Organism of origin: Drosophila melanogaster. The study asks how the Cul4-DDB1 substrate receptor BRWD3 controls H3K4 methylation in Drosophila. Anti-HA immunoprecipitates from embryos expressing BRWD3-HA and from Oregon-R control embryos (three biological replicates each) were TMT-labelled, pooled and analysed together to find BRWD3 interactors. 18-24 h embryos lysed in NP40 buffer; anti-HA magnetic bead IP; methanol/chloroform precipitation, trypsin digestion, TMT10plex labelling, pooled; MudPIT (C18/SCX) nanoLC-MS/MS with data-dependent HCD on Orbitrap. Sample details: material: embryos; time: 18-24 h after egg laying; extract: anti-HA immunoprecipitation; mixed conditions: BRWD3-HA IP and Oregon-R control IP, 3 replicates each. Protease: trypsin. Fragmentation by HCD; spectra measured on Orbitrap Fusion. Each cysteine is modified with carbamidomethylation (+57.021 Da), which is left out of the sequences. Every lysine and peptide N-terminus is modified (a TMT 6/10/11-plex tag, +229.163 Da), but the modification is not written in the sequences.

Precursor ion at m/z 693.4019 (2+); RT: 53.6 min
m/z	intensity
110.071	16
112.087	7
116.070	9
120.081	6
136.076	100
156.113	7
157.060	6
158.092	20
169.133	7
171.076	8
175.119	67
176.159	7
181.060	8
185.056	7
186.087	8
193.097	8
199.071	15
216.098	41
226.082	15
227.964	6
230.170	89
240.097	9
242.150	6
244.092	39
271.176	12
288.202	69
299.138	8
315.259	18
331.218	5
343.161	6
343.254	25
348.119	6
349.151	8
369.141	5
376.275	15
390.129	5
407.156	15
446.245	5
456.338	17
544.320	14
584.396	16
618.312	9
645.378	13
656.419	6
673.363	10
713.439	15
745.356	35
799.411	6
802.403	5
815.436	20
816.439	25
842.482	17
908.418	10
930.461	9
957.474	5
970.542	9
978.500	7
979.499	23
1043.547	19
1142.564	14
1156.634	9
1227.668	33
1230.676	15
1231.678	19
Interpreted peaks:
175.119 → y_1
288.202 → y_2
544.320 → y_4
673.363 → y_5
802.403 → y_6
930.461 → y_7
1043.547 → y_8
343.254 → b_1
456.338 → b_2
584.396 → b_3
713.439 → b_4
842.482 → b_5
970.542 → b_6
158.092 → y_1-NH3
271.176 → y_2-NH3
315.259 → a_1
112.087 → Imm-R-NH3
230.170 → tag ion
Sequences that fit:
  IIQEEQQLR 99%
PTMs: only the fixed ones
Error: +1.1 ppm
Intensity explained: 40%
Source protein: Muscle-specific protein 300 kDa (Msp300, M9MRD1)
Protein positions: 8318-8326
Species: Drosophila melanogaster